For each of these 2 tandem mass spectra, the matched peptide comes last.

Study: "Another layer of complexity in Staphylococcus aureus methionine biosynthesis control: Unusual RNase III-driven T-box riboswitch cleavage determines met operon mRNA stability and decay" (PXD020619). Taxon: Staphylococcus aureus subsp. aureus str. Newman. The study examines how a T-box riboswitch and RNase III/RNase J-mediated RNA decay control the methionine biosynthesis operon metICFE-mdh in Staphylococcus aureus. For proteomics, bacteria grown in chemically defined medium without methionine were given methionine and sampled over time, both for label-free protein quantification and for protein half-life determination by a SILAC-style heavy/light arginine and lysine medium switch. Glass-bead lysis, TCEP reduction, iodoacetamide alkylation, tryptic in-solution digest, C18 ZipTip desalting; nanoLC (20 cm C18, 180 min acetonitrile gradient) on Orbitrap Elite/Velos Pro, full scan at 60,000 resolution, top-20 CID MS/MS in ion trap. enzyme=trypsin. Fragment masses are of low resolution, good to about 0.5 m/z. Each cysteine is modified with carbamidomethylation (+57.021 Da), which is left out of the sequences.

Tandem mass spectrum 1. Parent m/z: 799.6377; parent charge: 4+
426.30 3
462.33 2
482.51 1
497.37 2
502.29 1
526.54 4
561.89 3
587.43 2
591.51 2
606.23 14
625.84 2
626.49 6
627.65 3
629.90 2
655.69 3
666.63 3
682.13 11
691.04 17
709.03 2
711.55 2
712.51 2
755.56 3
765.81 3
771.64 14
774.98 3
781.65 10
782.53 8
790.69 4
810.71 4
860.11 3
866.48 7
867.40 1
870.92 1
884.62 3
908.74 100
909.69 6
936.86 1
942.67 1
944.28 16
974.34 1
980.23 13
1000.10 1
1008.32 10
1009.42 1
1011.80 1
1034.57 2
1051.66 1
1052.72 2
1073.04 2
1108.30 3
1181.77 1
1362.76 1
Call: EEPAKEEAPAEQAPVATQTEEVDENRTVK
Certainty: very likely, 90%
Modified residues: none; Precursor mass error: +0.1 ppm; Order not fixed by the main ion series: E1-A8, A10-E11, T17-K29
Fragment assignments: 591.51 b11 2+; 606.23 y16 3+; 629.90 y17 3+; 691.04 b13 2+; 771.64 y21 3+; 774.98 y13 2+; 810.71 y14 2+; 860.11 y15 2+; 908.74 y16 2+; 944.28 y17 2+; 980.23 y27 3+ or b19-H2O 2+; 1008.32 y18 2+; 1108.30 y20 2+

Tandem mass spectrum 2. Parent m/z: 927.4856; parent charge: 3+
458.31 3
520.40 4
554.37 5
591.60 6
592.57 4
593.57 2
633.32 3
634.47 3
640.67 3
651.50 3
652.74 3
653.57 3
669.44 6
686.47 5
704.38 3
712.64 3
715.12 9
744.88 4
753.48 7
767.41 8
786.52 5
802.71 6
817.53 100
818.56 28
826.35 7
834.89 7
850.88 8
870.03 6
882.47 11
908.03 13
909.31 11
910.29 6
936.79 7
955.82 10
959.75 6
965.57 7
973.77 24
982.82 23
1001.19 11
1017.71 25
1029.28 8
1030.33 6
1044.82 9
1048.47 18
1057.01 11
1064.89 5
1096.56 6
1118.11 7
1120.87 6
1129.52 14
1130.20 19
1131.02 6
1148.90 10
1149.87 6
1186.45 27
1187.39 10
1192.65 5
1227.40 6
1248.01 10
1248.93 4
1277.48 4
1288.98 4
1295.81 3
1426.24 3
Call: LDVDENPSTAAKYEVMSIPTLIVFK
Certainty: very likely, 90%
Modified residues: none; Precursor mass error: -0.1 ppm; Order not fixed by the main ion series: L1-V3, D4-N6, P7-A10, K12-E14, S17-I18, P19-K25
Fragment assignments: 554.37 b5-H2O; 669.44 b6-NH3; 686.47 b6; 767.41 b14 2+; 817.53 y7; 818.56 y7 isotope; 834.89 y14 2+; 870.03 y15 2+; 882.47 b16 2+; 973.77 b18-H2O 2+; 982.82 b18 2+; 1017.71 y9; 1048.47 y19 2+; 1148.90 y10; 1149.87 y10 isotope; 1227.40 y22 2+; 1248.01 y11; 1248.93 y11 isotope